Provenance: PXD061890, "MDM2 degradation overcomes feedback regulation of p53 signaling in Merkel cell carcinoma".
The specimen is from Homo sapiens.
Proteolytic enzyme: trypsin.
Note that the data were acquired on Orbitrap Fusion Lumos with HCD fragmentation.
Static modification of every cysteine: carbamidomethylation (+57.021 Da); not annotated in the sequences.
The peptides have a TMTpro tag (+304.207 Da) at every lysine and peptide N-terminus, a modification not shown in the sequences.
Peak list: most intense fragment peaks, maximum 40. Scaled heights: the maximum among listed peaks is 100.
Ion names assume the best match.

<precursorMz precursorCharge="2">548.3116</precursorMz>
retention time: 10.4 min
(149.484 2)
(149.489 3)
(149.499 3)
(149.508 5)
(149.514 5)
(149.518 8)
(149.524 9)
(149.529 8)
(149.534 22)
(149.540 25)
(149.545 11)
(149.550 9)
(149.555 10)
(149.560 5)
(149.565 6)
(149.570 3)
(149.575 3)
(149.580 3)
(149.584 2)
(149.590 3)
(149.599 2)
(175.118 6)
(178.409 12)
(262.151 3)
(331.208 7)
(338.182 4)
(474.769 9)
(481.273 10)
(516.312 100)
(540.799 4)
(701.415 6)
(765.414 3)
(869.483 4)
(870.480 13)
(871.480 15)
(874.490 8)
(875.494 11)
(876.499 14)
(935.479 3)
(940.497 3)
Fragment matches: 175.118 y(1); 331.208 y(3); 516.312 precursor-CH4SO²⁺; 701.415 b(4)-CH4SO; 765.414 b(4)
Peptide: M(ox)LAEVGR
Match probability: 0.90
Lower-ranked matches: none
Modifications: oxidation on M1; Formula: C40[13C]7H83N11[15N]2O14S; Theoretical neutral mass: 1094.6079 Da; Precursor mass error: +0.7 ppm; Explained intensity: 32%; Bond coverage: 2 of 6; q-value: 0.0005; Protein's organism: Homo sapiens; Order taken from the database: M1-E4, V5-G6